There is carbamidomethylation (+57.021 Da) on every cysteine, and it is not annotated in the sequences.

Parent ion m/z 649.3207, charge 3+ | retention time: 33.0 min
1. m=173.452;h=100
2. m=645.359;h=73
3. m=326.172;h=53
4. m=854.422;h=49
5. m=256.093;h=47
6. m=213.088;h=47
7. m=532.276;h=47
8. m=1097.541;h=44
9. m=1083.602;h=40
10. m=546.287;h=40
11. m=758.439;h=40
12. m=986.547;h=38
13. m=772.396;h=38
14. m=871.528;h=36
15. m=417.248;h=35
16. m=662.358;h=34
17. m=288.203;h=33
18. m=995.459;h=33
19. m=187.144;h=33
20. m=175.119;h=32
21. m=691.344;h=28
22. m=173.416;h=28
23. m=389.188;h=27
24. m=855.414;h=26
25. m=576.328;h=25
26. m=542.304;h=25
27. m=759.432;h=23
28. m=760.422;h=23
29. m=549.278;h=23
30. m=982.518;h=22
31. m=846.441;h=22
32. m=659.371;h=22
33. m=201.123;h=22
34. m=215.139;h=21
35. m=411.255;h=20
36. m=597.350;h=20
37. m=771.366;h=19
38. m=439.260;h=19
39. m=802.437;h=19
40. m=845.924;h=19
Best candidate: [+26.0157]-NDFGYLIDKYDKWSR
Confidence in the match: about even, 45%
Lower-ranked matches: [+26.0157]-NDFGYIIDKYDKWSR (about even, 45%); something unlisted (less likely, 10%)
I/L variants: identical fragment masses.
What each peak is for the first candidate:
1. m=173.452;h=100 [?]
2. m=645.359;h=73 [?]
3. m=326.172;h=53 [?]
4. m=854.422;h=49 [y6]
5. m=256.093;h=47 [b2]
6. m=213.088;h=47 [?]
7. m=532.276;h=47 [?]
8. m=1097.541;h=44 [y8]
9. m=1083.602;h=40 [?]
10. m=546.287;h=40 [?]
11. m=758.439;h=40 [?]
12. m=986.547;h=38 [?]
13. m=772.396;h=38 [y12 2+]
14. m=871.528;h=36 [?]
15. m=417.248;h=35 [?]
16. m=662.358;h=34 [y10 2+]
17. m=288.203;h=33 [?]
18. m=995.459;h=33 [?]
19. m=187.144;h=33 [?]
20. m=175.119;h=32 [y1]
21. m=691.344;h=28 [y5]
22. m=173.416;h=28 [?]
23. m=389.188;h=27 [?]
24. m=855.414;h=26 [?]
25. m=576.328;h=25 [y4]
26. m=542.304;h=25 [?]
27. m=759.432;h=23 [?]
28. m=760.422;h=23 [?]
29. m=549.278;h=23 [y8 2+]
30. m=982.518;h=22 [y7]
31. m=846.441;h=22 [?]
32. m=659.371;h=22 [?]
33. m=201.123;h=22 [?]
34. m=215.139;h=21 [?]
35. m=411.255;h=20 [?]
36. m=597.350;h=20 [?]
37. m=771.366;h=19 [?]
38. m=439.260;h=19 [?]
39. m=802.437;h=19 [?]
40. m=845.924;h=19 [y13 2+]

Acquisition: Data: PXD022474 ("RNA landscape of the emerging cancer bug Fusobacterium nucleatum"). The sample was taken from Fusobacterium nucleatum subsp. nucleatum ATCC 23726. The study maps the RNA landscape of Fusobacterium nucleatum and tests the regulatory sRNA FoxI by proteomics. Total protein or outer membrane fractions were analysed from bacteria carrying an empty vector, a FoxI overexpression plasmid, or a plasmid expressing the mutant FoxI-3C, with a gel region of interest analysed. Conditions of this sample: strain: ATCC 23726. Proteins were digested with trypsin. MS2 spectra: HCD, acquired on Orbitrap Fusion.